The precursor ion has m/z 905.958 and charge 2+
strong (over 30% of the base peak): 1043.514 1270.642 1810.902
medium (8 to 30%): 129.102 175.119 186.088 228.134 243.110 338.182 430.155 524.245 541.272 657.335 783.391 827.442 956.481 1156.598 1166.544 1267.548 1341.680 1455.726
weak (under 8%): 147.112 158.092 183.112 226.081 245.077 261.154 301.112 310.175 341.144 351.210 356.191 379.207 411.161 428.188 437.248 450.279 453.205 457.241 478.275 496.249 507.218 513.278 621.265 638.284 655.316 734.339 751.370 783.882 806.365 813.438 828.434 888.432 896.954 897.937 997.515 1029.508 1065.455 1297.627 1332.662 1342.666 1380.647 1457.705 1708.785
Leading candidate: LNQNANISEGLGYVYR
Confidence: very strong
Modified residues: none | Formula: C79H123N23O26 | Explained intensity: 73% | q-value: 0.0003 | Neutral mass: 1809.901 Da
Peak identities: 175.119 is y1, 338.182 is y2, 437.248 is y3, 657.335 is y5, 827.442 is y7, 956.481 is y8, 1043.514 is y9, 1156.598 is y10, 1270.642 is y11, 1341.680 is y12, 1455.726 is y13, 228.134 is b2, 356.191 is b3, 541.272 is b5, 655.316 is b6, 158.092 is y1-NH3, 783.391 is y14-H2O++, 783.882 is y14-NH3++, 453.205 is b4-NH3, 524.245 is b5-NH3, 638.284 is b6-NH3, 751.370 is b7-NH3, 513.278 is a5, 896.954 is precursor-H2O++, 1810.902 is precursor, 186.088 is int NA, 243.110 is int NQ, 428.188 is int NQNA

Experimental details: Species: Nematostella vectensis. Digested with trypsin. MS instrument: Q Exactive. Fragments with a clear isotope pattern were recalculated as singly charged ions.